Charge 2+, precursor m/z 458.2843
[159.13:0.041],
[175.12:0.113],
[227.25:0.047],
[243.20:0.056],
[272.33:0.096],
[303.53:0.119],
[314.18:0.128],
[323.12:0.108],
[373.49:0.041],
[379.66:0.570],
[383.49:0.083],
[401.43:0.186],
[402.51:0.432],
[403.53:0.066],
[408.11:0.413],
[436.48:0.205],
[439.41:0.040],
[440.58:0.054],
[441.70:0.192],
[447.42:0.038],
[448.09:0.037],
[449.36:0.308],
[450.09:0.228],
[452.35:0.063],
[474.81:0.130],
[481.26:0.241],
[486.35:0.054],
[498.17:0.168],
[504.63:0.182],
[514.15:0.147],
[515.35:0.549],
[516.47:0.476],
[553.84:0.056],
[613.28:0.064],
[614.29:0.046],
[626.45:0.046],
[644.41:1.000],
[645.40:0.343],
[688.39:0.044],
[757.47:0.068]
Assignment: TGIEIVKR
Match confidence: 99%
Competing matches: none in contention
PTMs: none; Chemical formula: C40H74N12O12; Monoisotopic mass: 914.5549 Da; Precursor error: -0.9 ppm; Matched intensity: 66%; Cleavages seen: 7 of 7; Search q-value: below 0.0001; Source protein: Heat shock protein 60 (BEMITA_LOCUS8461, A0A7S5HG04); Residues: 461-468; Taxon: Bemisia tabaci; Measured neutral mass: 914.554 Da; Order not fixed by the main ion series: none
What each peak is: y1 at 175.12, y3 at 402.51, y4 at 515.35, y5 at 644.41, y5++ at 323.12, y6 at 757.47, y6++ at 379.66, y7++ at 408.11, b2 at 159.13, b3 at 272.33, b4 at 401.43, b5 at 514.15, b6 at 613.28, y5-H2O at 626.45, a5 at 486.35, p-H2O++ at 449.36, p-NH3++ at 450.09, y3 M+1 at 403.53, y5 M+1 at 645.40

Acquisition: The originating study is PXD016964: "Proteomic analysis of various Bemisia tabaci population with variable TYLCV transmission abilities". organism=Bemisia tabaci. The sample: material: whole adult insects; medium: cotton seedlings. Protease: trypsin. Spectra were acquired on LTQ Orbitrap Velos. Low-resolution MS/MS; allow 0.5 m/z on fragment masses.